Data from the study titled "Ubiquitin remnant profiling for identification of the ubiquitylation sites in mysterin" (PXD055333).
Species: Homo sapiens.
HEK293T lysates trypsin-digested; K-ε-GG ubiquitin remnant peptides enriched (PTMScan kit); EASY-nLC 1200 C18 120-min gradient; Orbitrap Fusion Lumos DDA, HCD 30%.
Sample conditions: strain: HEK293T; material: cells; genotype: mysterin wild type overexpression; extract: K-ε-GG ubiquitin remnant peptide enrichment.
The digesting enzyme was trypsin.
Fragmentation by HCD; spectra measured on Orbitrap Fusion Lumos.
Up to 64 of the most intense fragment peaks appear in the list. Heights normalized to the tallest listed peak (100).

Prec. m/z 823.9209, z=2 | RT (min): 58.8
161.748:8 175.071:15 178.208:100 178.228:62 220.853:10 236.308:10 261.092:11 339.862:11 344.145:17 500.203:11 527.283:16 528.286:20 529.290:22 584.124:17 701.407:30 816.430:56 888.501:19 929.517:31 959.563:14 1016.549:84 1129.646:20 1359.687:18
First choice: SSLDDLSIDGQVK[GG]R [0.99]
Theoretical neutral mass: 1645.8271 Da | Backbone bonds with an ion: 7 of 13 | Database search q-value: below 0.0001 | From protein: Monoacylglycerol lipase ABHD6 (ABHD6, Q9BV23) | Position in protein: 114-127 | Stretches of unproven order: G10-R14
Explained peaks: 175.071 b(2) | 344.145 internal LDD | 500.203 b(5)-H2O | 701.407 y(5) | 816.430 y(6) | 929.517 y(7) | 1016.549 y(8) | 1129.646 y(9) | 1359.687 y(11)